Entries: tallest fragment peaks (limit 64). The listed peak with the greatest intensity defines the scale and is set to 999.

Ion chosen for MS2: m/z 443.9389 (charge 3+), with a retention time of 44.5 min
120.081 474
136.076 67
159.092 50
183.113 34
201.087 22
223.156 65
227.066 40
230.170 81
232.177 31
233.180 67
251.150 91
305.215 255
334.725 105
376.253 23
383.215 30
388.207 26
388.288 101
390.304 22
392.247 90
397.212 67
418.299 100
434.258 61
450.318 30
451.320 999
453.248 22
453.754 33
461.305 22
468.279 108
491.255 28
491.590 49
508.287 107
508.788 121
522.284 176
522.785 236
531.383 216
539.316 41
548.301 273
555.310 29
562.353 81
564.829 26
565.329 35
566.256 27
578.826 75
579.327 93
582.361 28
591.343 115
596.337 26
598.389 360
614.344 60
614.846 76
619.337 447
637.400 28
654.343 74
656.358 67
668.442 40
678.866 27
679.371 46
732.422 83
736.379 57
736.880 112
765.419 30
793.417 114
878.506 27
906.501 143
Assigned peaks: y1 451.320, F immonium 120.081, b4 619.337, y2 598.389, b3 548.301, intact tag 305.215, a4 591.343, a1 392.247, b5 732.422
Plausible peptides:
- [TMTpro]-DAGALFK[TMTpro] | fairly high, 85%
PTMs: a TMTpro tag on the N-terminus and a TMTpro tag on K7
Error: -0.0 ppm
Matched intensity: 46%
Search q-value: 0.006
From protein: Caspase-7 (Casp7, P97864)
Protein positions: 93-99
Observed mass: 1328.795 Da
Order taken from the database: D1-G3

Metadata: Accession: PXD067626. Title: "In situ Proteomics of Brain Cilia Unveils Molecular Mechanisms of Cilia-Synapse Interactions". Organism of origin: Mus musculus. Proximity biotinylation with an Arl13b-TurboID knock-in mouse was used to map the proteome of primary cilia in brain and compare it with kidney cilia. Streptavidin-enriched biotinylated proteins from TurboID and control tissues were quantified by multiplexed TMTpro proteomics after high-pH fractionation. Recorded for this sample: extract: streptavidin-enriched biotinylated proteins; fraction: fraction 7. Proteins were digested with trypsin. MS2 fragmentation method: HCD.